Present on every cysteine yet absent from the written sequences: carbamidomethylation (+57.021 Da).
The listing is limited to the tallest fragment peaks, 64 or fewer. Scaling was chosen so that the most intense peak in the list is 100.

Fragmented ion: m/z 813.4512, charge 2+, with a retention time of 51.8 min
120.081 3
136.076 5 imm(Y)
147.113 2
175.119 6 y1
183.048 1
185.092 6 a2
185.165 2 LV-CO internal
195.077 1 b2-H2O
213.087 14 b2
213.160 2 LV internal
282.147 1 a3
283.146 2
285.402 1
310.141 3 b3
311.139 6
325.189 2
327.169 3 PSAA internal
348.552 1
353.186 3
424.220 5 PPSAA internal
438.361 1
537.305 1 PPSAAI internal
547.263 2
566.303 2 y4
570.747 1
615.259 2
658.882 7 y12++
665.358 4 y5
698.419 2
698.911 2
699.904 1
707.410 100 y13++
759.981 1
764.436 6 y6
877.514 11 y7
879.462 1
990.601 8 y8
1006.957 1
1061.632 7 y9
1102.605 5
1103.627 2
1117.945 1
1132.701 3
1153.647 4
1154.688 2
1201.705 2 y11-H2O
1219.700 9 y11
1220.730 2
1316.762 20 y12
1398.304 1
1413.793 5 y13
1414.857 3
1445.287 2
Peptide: PDPPSAAILVVYLDR, probability 0.99
Calculated mass: 1624.8825 Da
Backbone bonds with an ion: 10 of 14
Source protein: Extended synaptotagmin-1 (ESYT1, Q9BSJ8)
Organism: Homo sapiens
Observed mass: 1624.888 Da
Residues whose order the peaks leave open: P1-D2, S5-A6, Y12-D14

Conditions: Sample origin: Homo sapiens. Proteolysis: trypsin. Ions fragmented via HCD.